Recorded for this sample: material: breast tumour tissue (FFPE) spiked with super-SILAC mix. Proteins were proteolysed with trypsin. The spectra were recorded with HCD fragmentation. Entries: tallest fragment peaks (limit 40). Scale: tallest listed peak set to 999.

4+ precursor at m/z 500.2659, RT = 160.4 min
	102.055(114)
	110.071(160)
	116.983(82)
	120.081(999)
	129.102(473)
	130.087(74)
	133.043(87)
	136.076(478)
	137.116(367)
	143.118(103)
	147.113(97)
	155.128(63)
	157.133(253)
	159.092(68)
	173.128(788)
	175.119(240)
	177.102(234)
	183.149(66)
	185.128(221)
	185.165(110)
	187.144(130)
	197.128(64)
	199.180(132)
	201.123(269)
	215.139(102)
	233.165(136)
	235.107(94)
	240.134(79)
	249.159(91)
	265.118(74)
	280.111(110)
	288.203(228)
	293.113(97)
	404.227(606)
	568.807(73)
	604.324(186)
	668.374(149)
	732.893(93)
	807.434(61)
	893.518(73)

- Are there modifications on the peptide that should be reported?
  Modifications to report: none.

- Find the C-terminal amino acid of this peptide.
  That is arginine (R).

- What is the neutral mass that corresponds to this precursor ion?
  1997.034 Da, calculated as (m/z − 1.00728) × 4.

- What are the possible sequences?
  SLADFEKALTDYRAELR, 0.99

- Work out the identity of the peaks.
  m/z 102.055: imm. E
m/z 120.081: imm. F
m/z 136.076: imm. Y
m/z 157.133: LA-CO internal
m/z 173.128: a2
m/z 175.119: y1
m/z 185.128: LA internal
m/z 187.144: LT-CO internal
m/z 197.128: LT-H2O internal
m/z 201.123: b2
m/z 215.139: LT internal
m/z 288.203: y2
m/z 404.227: y6++
m/z 568.807: y9++
m/z 604.324: y10++
m/z 668.374: y11++
m/z 732.893: y12++

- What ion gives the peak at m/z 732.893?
  mz=732.893; ion=y12++; description=the last 12 residues (EKALTDYRAELR), charge 2+

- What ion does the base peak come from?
  That peak, m/z 120.081, is imm. F: the immonium ion of phenylalanine.

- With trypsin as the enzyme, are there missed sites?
  No cut occurred after K7 and R13, so the count is 2.

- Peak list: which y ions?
  y1, y2, y6, y9, y10, y11 and y12.